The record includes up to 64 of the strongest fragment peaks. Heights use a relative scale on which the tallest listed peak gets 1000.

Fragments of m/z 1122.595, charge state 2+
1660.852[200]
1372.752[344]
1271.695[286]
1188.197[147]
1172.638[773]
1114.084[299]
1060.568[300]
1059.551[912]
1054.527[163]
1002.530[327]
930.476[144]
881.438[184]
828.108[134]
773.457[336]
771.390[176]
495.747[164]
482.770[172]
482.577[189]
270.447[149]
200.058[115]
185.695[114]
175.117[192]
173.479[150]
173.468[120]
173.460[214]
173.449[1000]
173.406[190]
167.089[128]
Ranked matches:
1. AVAELTDATTVIGGGDSVNAVKR, 90%
Modified residues: none
Molecular formula: C94H162N28O35
Calculated monoisotopic mass: 2243.1757 Da
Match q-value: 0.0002
Order not shown by the fragments: A1-A8, G14-D16, S17-K22
Annotation: 175.117 (y1); 773.457 (y7); 1002.530 (y10); 1059.551 (y11); 1172.638 (y12); 1271.695 (y13); 1372.752 (y14); 771.390 (b8); 1054.527 (b11-H2O); 1114.084 (prec-NH3++)

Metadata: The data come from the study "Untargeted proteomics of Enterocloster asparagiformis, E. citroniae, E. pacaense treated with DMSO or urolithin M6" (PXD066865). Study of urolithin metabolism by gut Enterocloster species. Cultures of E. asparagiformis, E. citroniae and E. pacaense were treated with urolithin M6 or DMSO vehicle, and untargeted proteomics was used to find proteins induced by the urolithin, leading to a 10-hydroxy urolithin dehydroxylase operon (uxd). Anaerobic cultures treated 4 h with 50 µM urolithin M6 or DMSO; cells pelleted, PBS-washed, sonicated in Tris/NaCl lysis buffer with protease inhibitors; soluble proteins analysed by untargeted LC-MS/MS on an Orbitrap Fusion. Sample details: material: cell lysate; treatment: vehicle (DMSO); time: 4 h. Proteolysis was carried out with trypsin. Acquired on Orbitrap Fusion.